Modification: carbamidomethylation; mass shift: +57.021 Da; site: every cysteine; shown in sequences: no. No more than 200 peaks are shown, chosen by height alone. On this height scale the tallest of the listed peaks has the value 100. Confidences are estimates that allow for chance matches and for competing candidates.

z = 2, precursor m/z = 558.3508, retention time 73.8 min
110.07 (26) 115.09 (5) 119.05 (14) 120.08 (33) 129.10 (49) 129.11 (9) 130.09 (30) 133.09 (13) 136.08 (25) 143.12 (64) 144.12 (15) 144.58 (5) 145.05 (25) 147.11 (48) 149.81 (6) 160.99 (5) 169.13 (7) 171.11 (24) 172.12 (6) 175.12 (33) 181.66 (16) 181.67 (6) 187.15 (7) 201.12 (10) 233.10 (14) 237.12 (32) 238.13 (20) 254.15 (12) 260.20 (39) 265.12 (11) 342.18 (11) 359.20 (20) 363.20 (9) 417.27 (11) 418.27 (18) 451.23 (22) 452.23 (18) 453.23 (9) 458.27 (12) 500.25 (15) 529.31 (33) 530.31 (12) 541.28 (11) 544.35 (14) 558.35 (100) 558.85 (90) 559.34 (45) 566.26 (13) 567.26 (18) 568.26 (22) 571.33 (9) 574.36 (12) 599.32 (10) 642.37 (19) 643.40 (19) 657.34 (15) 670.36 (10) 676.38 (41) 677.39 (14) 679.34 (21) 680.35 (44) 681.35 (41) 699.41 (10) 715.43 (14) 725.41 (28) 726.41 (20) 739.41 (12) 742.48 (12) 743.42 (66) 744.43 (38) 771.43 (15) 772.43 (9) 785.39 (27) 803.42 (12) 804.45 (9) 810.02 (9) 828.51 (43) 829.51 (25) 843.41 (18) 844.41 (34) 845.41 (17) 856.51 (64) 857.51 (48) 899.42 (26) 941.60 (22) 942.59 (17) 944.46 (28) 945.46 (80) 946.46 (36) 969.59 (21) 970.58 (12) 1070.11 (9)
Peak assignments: y1 +K = 147.11, y2 +L = 260.20, b3 +RFL = 417.27, b5 +PG = 571.33, b6 +A = 642.37, b7 +T = 743.42, b8 +I = 856.51, b9 +L = 969.59, y1-H2O = 129.10, y1-NH3 = 130.09, b7-H2O = 725.41, a1 = 129.11, a8 = 828.51, a9 = 941.60, p^2 = 558.35, immonium F = 120.08, p^2 M+1 = 558.85, b7-H2O M+1 = 726.41, b7 M+1 = 744.43, a8 M+1 = 829.51, b8 M+1 = 857.51
Proposed peptide: RFLPGATILK (near certain, 99%)
Modifications: none | Elemental formula: C53H90N14O12 | Monoisotopic mass: 1114.6863 Da | Matched intensity: 38% | Backbone bonds with an ion: 6 of 9 | From protein: Conserved protein (Rv1637c, O06154) | Position in protein: 59-68 | Measured neutral mass: 1114.687 Da | Residues whose order the peaks leave open: R1-L3, P4-G5
Probably co-isolated: RVDEVADNVFAVPSR [z=3] - y1 = 175.12, y3 = 359.20, y4 = 458.27, b4 = 500.25, y5 = 529.31, b5 = 599.32, b6 = 670.36, y6 = 676.38, b8 = 899.42

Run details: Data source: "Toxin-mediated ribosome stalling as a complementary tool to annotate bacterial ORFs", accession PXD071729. Organism: Mycobacterium tuberculosis H37Rv. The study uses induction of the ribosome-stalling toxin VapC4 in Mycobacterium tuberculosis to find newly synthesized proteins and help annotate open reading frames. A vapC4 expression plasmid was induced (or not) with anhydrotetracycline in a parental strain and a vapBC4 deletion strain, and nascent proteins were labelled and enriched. Proteolytic enzyme: trypsin. The spectra were recorded on Orbitrap Eclipse.